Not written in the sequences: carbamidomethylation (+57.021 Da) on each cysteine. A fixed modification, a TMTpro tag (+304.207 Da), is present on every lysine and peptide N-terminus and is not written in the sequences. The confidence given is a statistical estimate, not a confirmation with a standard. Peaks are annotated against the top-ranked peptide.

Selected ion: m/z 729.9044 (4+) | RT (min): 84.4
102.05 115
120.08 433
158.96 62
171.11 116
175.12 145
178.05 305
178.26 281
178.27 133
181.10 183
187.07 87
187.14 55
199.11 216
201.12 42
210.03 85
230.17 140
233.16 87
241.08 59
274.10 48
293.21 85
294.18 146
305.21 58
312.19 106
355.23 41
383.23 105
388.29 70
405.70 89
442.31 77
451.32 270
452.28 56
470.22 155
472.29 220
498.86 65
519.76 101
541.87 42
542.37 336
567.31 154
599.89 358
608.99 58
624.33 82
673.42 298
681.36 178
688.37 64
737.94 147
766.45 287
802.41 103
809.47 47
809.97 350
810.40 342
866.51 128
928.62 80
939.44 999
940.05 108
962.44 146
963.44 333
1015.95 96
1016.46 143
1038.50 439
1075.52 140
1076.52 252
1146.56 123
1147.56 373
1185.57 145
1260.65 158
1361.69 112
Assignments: 451.32 -> y1, 442.31 -> y2(2+), 498.86 -> y3(2+), 542.37 -> y4(2+), 599.89 -> y5(2+), 673.42 -> y6(2+), 737.94 -> y7(2+), 766.45 -> y8(2+), 809.97 -> y9(2+), 866.51 -> y10(2+), 940.05 -> y11(2+), 452.28 -> b1, 567.31 -> b2, 624.33 -> b3, 681.36 -> b4, 810.40 -> b5, 939.44 -> b6, 1038.50 -> b7, 1185.57 -> b8, 187.07 -> GE internal, 201.12 -> LS internal, 274.10 -> SGE internal, 102.05 -> E immonium, 120.08 -> F immonium, 305.21 -> intact tag
Possible sequences:
1) FDGGEEVFLSGEFN[Deamidated]SLKK (98%)
Elemental formula: C115[13C]21H209N23[15N]6O40 | Monoisotopic mass: 2915.5738 Da | Precursor mass error: +5.0 ppm | Share of listed intensity explained: 52% | Cleavages seen: 17 of 17 | Source protein: 2,4-dienoyl-CoA reductase [(3E)-enoyl-CoA-producing], mitochondrial (Decr1, Q9CQ62) | Residues: 299-316 | Species: Mus musculus | Neutral mass: 2915.588 Da | Residues whose order the peaks leave open: none

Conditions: The biological source of the sample is Mus musculus. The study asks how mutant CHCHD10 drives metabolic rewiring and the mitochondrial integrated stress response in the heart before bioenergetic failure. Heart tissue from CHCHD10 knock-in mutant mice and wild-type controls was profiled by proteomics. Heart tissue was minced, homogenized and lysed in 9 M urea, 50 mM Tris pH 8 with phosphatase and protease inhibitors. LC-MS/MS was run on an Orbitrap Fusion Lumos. Sample conditions: material: heart. The digestion used trypsin. Precursors were fragmented using HCD; instrument: Orbitrap Fusion Lumos.